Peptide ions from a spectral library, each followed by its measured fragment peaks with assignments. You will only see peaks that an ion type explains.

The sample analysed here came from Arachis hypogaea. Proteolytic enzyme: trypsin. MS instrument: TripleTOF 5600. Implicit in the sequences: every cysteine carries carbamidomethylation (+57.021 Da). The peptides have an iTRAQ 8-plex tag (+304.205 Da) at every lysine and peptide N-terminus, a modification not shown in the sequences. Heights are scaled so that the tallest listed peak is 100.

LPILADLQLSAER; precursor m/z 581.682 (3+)
158.091, 5 y1-17 | 175.117, 19 y1 | 201.121, 7 internal LS | 229.117, 6 internal DL | 242.150, 5 internal LQ |
305.214, 9 tag ion | 358.173, 3 y3-17 | 390.297, 6 a1 | 418.296, 100 b1 | 445.208, 3 y4-17 |
462.224, 10 y4 | 515.348, 6 b2 | 558.295, 3 y10^2+ | 575.321, 20 y5 | 600.435, 4 a3 |
628.432, 25 b3 | 685.364, 4 y6-18 | 686.342, 5 y6-17 | 703.384, 9 y6 | 741.520, 4 b4 |
816.448, 6 y7 | 927.574, 8 b6 | 931.493, 5 y8 | 1002.507, 4 y9 | 1115.619, 5 y10
Confidence: 99%